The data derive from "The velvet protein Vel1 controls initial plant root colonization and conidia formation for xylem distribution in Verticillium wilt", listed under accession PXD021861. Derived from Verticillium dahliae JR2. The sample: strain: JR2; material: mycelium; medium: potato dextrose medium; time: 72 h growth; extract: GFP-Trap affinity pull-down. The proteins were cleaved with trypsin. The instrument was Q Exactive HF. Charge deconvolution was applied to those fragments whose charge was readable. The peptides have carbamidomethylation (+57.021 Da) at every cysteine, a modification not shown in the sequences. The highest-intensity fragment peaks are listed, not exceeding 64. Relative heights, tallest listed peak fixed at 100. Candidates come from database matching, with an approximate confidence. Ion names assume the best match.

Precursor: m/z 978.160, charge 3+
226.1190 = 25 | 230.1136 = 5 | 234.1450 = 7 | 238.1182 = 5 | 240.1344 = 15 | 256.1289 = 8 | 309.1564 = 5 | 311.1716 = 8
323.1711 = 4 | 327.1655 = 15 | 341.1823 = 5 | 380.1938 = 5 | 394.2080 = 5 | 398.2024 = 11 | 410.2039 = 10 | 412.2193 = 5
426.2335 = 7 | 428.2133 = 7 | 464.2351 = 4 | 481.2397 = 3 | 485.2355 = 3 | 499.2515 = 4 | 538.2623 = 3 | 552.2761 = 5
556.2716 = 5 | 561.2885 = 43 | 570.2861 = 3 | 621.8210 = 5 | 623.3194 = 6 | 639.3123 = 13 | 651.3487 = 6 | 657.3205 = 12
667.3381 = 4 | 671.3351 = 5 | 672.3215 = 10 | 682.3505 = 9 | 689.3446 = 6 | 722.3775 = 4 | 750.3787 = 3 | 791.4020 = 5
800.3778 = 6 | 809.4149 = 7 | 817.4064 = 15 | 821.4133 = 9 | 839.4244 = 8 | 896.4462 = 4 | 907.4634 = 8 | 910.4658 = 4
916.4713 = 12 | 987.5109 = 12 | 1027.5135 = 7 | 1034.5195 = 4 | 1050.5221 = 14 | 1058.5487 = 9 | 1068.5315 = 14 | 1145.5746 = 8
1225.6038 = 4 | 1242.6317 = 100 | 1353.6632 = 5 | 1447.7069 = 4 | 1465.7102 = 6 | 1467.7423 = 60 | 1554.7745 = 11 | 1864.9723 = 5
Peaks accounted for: 226.1190 int. PQ, 230.1136 b3, 234.1450 y2, 238.1182 int. PAS-H2O, 240.1344 int. AAP, 256.1289 int. PAS, 309.1564 b4-H2O, 311.1716 int. AAPA, 323.1711 int. PQP, 327.1655 b4, 341.1823 int. ATPA, 380.1938 b5-H2O, 398.2024 b5, 410.2039 int. SPQP, 412.2193 int. PAATA, 426.2335 int. PSAAV, 428.2133 int. PASAT, 464.2351 y4, 481.2397 int. PQPSA, 485.2355 b6, 538.2623 b7-H2O, 552.2761 int. PQPSAA, 556.2716 b7, 561.2885 y5, 621.8210 y12²⁺, 639.3123 b8-H2O, 657.3205 b8, 671.3351 y6-H2O, 672.3215 y6-NH3, 689.3446 y6, 800.3778 y7-NH3, 817.4064 y7, 896.4462 b11, 916.4713 y8, 987.5109 y9, 1050.5221 b13-H2O, 1058.5487 y10, 1068.5315 b13, 1145.5746 y11, 1225.6038 y12-NH3, 1242.6317 y12, 1353.6632 y13-NH3, 1447.7069 b18-H2O, 1467.7423 y14, 1554.7745 y15
Rank 1: SAAPASATPAATAPAAASPQPSAAVQQPTESK
Estimated confidence: secure
Calculated monoisotopic mass: 2931.4574 Da
Cleavages seen: 20 of 31
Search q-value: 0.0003